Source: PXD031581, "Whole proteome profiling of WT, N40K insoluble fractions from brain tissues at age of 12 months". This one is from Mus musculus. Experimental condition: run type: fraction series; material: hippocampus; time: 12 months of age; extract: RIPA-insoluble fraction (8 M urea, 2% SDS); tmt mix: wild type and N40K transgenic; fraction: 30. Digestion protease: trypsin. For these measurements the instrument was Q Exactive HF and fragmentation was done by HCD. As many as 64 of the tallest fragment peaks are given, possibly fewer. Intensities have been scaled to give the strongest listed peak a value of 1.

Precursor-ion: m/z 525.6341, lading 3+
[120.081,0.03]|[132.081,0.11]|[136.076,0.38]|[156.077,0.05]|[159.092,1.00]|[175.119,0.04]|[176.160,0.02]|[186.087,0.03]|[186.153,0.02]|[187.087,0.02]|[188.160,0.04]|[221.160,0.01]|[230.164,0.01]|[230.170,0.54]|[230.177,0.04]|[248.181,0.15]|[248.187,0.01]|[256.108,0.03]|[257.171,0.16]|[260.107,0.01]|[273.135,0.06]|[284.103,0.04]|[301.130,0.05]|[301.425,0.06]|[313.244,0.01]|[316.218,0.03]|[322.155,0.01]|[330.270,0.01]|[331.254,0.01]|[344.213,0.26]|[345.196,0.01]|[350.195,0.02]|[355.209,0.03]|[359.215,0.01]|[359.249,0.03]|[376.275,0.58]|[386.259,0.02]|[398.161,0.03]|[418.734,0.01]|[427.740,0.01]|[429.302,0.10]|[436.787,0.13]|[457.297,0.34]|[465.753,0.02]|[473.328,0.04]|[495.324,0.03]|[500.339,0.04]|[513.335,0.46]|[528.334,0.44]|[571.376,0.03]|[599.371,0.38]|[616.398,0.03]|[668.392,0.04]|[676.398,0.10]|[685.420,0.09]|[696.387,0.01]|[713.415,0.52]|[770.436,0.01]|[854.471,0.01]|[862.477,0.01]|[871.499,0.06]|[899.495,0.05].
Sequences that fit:
1. [+229.1629]-NLAANWYHK[+229.1629]	almost certain, 99%
Chemical formula: C68[13C]8H113N17[15N]2O17
Matched intensity: 83%
Bond coverage: 8 of 8
Protein's organism: Mus musculus
Measured neutral mass: 1573.880 Da
Residues the ladder does not order: none
Fragment assignments:
159.09,W immonium
376.28,y1
230.17,tag ion
713.42,b5
513.34,y2
528.33,b3
136.08,Y immonium
599.37,b4
457.30,b2
344.21,b1
257.17,y2++
429.30,a2
676.40,y3
685.42,a5
273.14,internal-NW-CO
871.50,a6
301.13,internal-NW
899.50,b6
500.34,a3
316.22,a1
186.09,internal-AN
571.38,a4
495.32,y2-H2O
359.25,y1-NH3
696.39,b5-NH3
862.48,y4